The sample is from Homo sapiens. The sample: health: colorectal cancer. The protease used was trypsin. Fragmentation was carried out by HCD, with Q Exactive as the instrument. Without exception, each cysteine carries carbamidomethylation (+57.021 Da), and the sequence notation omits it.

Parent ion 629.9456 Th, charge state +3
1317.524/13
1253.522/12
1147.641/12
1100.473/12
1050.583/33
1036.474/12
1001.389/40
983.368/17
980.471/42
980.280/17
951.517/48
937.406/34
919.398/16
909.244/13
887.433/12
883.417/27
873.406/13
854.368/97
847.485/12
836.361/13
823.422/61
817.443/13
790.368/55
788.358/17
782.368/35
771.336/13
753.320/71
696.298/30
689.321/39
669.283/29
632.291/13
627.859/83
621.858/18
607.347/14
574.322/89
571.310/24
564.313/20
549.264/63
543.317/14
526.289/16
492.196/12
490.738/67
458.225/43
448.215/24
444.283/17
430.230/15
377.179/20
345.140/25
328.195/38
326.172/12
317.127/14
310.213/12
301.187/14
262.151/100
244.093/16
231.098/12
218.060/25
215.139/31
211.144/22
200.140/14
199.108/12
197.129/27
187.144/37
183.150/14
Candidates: {"ITENIGCVM(+15.99)TGM(+15.99)TADSR": 0.99}
Mods: oxidation on M9 and oxidation on M12
Chemical formula: C73H126N22O30S3
Matched intensity: 49%
Cleavages seen: 12 of 16
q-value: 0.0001
Protein match: Proteasome subunit alpha type-6 (PSMA6, P60900)
Residues: 72-88
Precursor neutral mass: 1886.815 Da
Residues whose order the peaks leave open: I1-T2, E3-N4, G6-C7, S16-R17
Ion assignments: 262.15 (y2), 377.18 (y3), 448.22 (y4), 549.26 (y5), 696.30 (y6), 753.32 (y7), 854.37 (y8), 1100.47 (y10), 1317.52 (y12), 215.14 (b2), 458.23 (b4), 571.31 (b5), 788.36 (b7), 887.43 (b8), 689.32 (y7-CH4SO), 790.37 (y8-CH4SO), 836.36 (y8-H2O), 937.41 (y9-CH4SO), 492.20 (y9-H2O++), 1036.47 (y10-CH4SO), 1253.52 (y12-CH4SO), 197.13 (b2-H2O), 326.17 (b3-H2O), 771.34 (b7-NH3), 187.14 (a2), 430.23 (a4), 543.32 (a5), 317.13 (int(GCV)), 345.14 (int(TEN))